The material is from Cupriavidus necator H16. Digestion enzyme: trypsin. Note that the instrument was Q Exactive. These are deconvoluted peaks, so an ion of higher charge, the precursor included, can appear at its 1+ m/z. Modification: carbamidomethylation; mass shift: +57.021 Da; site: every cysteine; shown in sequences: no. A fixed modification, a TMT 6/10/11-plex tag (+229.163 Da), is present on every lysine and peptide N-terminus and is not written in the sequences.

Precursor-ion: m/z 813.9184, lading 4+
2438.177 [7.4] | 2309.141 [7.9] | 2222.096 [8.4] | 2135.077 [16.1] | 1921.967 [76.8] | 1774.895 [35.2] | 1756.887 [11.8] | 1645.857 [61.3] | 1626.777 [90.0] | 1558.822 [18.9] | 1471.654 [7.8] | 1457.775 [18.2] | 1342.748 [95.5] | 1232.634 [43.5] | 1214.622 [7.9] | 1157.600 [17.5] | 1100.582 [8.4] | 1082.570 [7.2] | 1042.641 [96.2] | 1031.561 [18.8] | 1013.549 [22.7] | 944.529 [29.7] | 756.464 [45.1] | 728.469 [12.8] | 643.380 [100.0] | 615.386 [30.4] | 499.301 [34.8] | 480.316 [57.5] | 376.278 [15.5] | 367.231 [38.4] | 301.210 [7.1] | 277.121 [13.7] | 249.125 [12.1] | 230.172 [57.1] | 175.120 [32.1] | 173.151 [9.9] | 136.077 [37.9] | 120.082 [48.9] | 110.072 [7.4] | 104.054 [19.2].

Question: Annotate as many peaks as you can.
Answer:
  175.12 y1
  499.30 y4
  1042.64 y6
  1342.75 y10
  1457.78 y11
  1558.82 y12
  1645.86 y13
  1774.90 y14
  1921.97 y15
  2135.08 y18
  2222.10 y19
  2309.14 y20
  367.23 b1
  480.32 b2
  643.38 b3
  756.46 b4
  944.53 b6
  1031.56 b7
  1232.63 b10
  1756.89 y14-H2O
  1013.55 b7-H2O
  1100.58 b8-H2O
  1157.60 b9-H2O
  1214.62 b10-H2O
  615.39 a3
  728.47 a4
  249.13 int FE-CO
  277.12 int FE
  104.05 M immonium
  110.07 H immonium
  120.08 F immonium
  136.08 Y immonium
  230.17 cleaved tag

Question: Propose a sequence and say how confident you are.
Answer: HLYIGMSSGGVFESTDGGADWKPLNR
Confidence: very strong, 99%
Could also be: none close

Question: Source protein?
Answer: Glycosyl hydrolase (H16_B2250, Q0JYZ2), residues 182 to 207.

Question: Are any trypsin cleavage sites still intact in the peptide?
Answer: Count: 0.

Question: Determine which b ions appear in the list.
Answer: b1, b2, b3, b4, b6, b7 and b10.

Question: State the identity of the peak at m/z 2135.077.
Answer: m/z 2135.077 corresponds to y18, i.e. the last 18 residues (GGVFESTDGGADWKPLNR), charge 1+.